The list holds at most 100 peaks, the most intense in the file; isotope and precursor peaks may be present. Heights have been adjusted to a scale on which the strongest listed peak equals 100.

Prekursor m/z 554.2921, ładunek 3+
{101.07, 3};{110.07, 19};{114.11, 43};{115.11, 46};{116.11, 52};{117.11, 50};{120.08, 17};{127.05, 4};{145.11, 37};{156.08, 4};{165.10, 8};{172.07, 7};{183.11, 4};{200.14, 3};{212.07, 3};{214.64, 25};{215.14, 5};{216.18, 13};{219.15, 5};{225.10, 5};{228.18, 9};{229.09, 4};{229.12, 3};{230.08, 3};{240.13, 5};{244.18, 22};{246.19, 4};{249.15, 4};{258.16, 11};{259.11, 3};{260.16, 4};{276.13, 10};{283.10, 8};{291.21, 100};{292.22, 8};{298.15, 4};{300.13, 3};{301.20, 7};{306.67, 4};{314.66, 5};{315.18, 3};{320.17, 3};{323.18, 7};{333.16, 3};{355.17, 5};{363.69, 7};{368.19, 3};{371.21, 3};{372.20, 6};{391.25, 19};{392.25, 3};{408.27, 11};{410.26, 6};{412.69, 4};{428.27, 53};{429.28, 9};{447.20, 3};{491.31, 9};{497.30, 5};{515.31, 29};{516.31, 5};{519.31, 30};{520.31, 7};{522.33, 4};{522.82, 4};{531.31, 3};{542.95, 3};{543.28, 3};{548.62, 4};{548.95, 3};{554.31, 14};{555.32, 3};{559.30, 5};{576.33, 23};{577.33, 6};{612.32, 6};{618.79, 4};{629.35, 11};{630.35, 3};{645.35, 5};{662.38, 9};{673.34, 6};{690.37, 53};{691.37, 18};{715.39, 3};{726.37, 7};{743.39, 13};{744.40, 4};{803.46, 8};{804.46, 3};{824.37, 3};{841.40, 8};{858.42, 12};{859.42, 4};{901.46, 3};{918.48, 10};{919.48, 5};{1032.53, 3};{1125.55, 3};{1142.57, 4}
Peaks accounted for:
291.21	y1
690.37	b5
428.27	y2
116.11	tag reporter
117.11	tag reporter
115.11	tag reporter
114.11	tag reporter
145.11	tag ion
519.31	b3
515.31	y3
214.64	y2++
576.33	b4
244.18	b1
110.07	imm. H
391.25	b2
691.37	b5 13C
120.08	imm. F
743.39	y5
216.18	a1
858.42	y6
629.35	y4
258.16	y3++
918.48	b7
276.13	internal FQ
662.38	a5
429.28	y2 13C
491.31	a3
841.40	y6-NH3
292.22	y1 13C
803.46	b6
520.31	b3 13C
726.37	y5-NH3
363.69	y5-NH3++
172.07	internal GN
372.20	y5++
612.32	y4-NH3
673.34	b5-NH3
410.26	y2-H2O
577.33	b4 13C
516.31	y3 13C
497.30	y3-H2O
559.30	b4-NH3
225.10	internal SH
215.14	y2++ 13C
919.48	b7 13C
744.40	y5 13C
859.42	y6 13C
249.15	y3-H2O++
1142.57	y9
548.62	p-NH3+++
306.67	y4-NH3++
229.09	internal NN
315.18	y4++
229.12	internal LD
447.20	internal FQGN
392.25	b2 13C
1125.55	y9-NH3
548.95	p-NH3+++ 13C
804.46	b6 13C
630.35	y4 13C
230.08	internal DN
300.13	internal QGN
1032.53	b8
333.16	internal FQG
901.46	b7-NH3
101.07	imm. Q
Candidate sequences: {"[iTRAQ4plex]-VFQGNLDNNSHK[iTRAQ4plex]": "99%"}
Modified residues: an iTRAQ 4-plex tag on the N-terminus and an iTRAQ 4-plex tag on K12
Elemental formula: C66[13C]6H113N21[15N]2O22
Calculated mass: 1659.8573 Da
Precursor mass error: -1.7 ppm
Explained intensity: 85%
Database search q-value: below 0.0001
Organism: Mus musculus
Residues the ladder does not order: none

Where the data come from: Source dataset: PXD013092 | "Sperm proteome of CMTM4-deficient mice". Organism: Mus musculus. Experimental condition: material: sperm; itraq mix: Cmtm4 knockout and wild type. The protease here was trypsin. Acquired on Q Exactive.